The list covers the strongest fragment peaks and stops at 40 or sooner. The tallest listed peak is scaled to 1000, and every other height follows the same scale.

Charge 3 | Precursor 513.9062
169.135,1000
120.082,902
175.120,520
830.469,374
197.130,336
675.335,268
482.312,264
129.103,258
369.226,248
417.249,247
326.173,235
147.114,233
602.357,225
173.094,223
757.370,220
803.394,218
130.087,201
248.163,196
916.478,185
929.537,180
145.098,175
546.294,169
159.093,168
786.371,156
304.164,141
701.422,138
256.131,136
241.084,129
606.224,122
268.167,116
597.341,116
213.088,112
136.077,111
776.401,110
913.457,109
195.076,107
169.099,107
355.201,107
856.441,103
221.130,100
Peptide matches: {"EENNHLQEELER": 0.99}
Modifications: none
Calculated mass: 1538.6961 Da
Intensity explained: 24%
Backbone bonds with an ion: 7 of 11
From protein: Thyroid receptor-interacting protein 11 (TRIP11, Q15643)
Residues: 860-871
Organism: Homo sapiens
Precursor neutral mass: 1538.697 Da
Residues whose order the peaks leave open: E1-H5
Assignments:
175.120 y1
241.084 b2-18
304.164 y2
417.249 y3
546.294 y4
606.224 b5-18
675.335 y5
786.371 y6-17
803.394 y6
916.478 y7

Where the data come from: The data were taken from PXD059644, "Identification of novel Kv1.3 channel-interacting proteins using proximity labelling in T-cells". The biological source of the sample is Homo sapiens. Conditions of this sample: strain: Jurkat clone E6-1; material: cells; medium: RPMI-1640 with 10% FBS. Enzyme: trypsin. Acquired on Q Exactive. These are deconvoluted peaks, so an ion of higher charge, the precursor included, can appear at its 1+ m/z.